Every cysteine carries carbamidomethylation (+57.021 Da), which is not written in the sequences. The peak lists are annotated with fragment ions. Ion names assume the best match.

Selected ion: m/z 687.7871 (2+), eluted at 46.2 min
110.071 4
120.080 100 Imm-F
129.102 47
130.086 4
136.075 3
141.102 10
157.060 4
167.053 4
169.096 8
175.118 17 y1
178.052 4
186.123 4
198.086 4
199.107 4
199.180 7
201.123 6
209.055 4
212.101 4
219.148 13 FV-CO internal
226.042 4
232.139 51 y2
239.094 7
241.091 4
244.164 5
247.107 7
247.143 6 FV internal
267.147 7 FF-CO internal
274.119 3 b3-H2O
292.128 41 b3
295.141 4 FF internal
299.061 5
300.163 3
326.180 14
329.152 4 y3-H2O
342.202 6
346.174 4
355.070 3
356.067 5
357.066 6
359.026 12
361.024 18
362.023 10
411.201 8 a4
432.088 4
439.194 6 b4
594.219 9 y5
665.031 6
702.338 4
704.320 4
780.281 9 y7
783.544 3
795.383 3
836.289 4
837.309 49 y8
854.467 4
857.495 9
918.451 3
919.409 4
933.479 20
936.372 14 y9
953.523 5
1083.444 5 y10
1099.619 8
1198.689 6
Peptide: SGFFVGGESCN[Deamidated]GR
Estimated probability: 95%
Could also be: none in contention
Modified residues: deamidation on N11
Mass error: -5.4 ppm
Bond coverage: 7 of 12
Organism: Nitrospira moscoviensis
Measured neutral mass: 1373.560 Da
Order not fixed by the main ion series: S1-F3, G7-E8, S9-N11

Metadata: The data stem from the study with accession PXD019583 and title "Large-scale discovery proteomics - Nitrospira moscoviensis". Sample: Nitrospira moscoviensis. Conditions of this sample: run type: fraction series; strain: M-1; genome: NZ_CP011801.1; material: cells; medium: NOB mineral salts medium with nitrite; setting: membrane bioreactor, steady state; extract: soluble protein fraction, high pH reversed-phase fractionated; fraction: high pH fraction 4. Cleavage enzyme: trypsin. Spectrometer: Q Exactive.